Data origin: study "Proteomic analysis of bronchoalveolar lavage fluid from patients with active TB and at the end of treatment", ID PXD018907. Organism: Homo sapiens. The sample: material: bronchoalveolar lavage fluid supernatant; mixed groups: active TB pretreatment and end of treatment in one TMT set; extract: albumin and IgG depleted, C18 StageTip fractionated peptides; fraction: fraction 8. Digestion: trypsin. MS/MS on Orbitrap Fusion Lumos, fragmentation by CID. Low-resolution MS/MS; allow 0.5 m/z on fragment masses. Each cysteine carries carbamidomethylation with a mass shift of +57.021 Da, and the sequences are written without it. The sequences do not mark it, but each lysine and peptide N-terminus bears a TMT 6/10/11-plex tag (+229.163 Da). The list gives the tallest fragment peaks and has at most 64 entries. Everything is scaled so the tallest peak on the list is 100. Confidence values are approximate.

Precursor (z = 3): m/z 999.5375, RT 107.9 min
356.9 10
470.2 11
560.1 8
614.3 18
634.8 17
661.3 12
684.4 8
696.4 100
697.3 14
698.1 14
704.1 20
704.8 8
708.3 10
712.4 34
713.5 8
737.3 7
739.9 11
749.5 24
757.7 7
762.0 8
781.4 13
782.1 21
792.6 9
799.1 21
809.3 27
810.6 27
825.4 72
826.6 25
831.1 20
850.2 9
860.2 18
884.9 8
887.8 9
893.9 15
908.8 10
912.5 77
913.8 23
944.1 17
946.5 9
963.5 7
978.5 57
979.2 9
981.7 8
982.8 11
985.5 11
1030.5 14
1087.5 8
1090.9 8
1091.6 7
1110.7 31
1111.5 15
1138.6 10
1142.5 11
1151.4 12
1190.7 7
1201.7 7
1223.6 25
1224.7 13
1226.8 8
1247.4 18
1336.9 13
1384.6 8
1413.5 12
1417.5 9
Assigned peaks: y4 at 470.2 | a6 at 684.4 | y6 at 696.4 | y6 iso1 at 697.3 | b6 at 712.4 | b6 iso1 at 713.5 | b13++ at 781.4 | y7 at 809.3 | b7 at 825.4 | b7 iso1 at 826.6 | b14++ at 831.1 | b8 at 912.5 | b16++ at 944.1 | y9-NH3 at 978.5 | a9 at 981.7 | y17-H2O++ at 985.5 | b10 at 1138.6 | b21-H2O++ at 1190.7 | y11 at 1223.6 | y11 iso1 at 1224.7
Match: AAVAAVLSPEEFM[Oxidation]VLLDSVLPESAHR (prob. 0.90)
Mods: oxidation on M13
Calculated mass: 2995.5891 Da
Error: +0.5 ppm
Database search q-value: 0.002
Protein's organism: Homo sapiens